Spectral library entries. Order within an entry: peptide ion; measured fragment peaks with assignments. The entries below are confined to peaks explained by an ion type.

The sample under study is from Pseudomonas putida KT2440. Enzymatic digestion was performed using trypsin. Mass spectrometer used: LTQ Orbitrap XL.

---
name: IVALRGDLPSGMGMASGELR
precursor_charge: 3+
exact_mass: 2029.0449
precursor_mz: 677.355
mz_array: [185.164, 213.160, 288.203, 474.267, 561.297, 632.334, 725.428, 763.374, 820.398, 838.515, 909.452, 1008.453, 1079.622, 1267.685]
intensity_array: [335, 122, 217, 140, 701, 999, 448, 282, 1000, 599, 428, 109, 486, 122]
ion: ["a(2)", "b(2)", "y(2)", "y(4)", "y(5)", "y(6)", "b(7)", "y(7)", "y(8)", "b(8)", "y(18)(2+)", "y(10)", "b(11)", "b(13)"]
Chance of being right: 99%

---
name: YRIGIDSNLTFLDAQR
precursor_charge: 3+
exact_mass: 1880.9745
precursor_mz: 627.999
mz_array: [136.075, 175.118, 374.213, 489.241, 602.322, 718.387, 749.391, 850.441, 919.458]
intensity_array: [115, 224, 496, 722, 781, 152, 921, 1000, 868]
ion: ["Imm-Y", "y(1)", "y(3)", "y(4)", "y(5)", "b(6)", "y(6)", "y(7)", "b(8)"]
Chance of being right: 99%